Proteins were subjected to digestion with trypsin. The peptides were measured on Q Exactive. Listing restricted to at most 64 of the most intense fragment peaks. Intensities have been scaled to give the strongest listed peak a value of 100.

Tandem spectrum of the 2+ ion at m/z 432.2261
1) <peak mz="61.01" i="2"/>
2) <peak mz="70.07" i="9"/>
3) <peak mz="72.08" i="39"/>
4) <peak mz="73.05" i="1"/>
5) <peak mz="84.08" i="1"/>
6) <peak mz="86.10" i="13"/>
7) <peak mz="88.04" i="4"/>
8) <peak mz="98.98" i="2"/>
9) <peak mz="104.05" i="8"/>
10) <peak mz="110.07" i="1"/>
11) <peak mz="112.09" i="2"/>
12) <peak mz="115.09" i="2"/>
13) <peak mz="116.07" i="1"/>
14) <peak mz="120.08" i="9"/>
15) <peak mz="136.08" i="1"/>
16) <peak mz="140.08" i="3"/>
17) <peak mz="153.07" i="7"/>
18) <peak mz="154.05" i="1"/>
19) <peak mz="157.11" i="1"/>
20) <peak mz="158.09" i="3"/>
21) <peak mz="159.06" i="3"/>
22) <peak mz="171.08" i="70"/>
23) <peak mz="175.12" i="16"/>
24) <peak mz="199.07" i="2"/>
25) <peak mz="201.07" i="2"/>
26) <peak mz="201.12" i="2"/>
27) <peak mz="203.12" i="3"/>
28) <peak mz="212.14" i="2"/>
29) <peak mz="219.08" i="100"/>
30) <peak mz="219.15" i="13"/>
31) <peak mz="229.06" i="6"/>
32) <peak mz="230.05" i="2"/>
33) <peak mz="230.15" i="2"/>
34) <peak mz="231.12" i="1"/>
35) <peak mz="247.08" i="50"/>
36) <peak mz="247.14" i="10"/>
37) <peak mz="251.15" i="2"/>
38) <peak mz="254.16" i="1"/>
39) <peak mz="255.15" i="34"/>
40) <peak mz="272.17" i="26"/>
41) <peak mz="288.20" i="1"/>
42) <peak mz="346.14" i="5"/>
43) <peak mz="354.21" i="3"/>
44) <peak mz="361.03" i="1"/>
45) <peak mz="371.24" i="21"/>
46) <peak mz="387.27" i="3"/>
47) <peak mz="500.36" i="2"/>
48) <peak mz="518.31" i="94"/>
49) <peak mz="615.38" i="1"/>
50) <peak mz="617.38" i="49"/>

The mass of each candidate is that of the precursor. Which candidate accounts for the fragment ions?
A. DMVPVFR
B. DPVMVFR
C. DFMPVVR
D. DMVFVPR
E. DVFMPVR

D. Per candidate, the matched b and y ions number 5 for A, 1 for B, 1 for C, 7 for D and 2 for E.

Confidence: near certain, 99%
Fragment annotation: 175.12 is y1 +R, 272.17 is y2 +P, 371.24 is y3 +V, 518.31 is y4 +F, 617.38 is y5 +V, 247.08 is b2 +DM, 346.14 is b3 +V, 157.11 is y1-H2O, 158.09 is y1-NH3, 254.16 is y2-H2O, 255.15 is y2-NH3, 354.21 is y3-NH3, 229.06 is b2-H2O, 88.04 is a1, 219.08 is a2, 203.12 is internal-MV-CO, 219.15 is internal-VF-CO, 231.12 is internal-MV, 247.14 is internal-VF, 70.07 is immonium P, 72.08 is immonium V, 104.05 is immonium M, 112.09 is immonium R-NH3, 120.08 is immonium F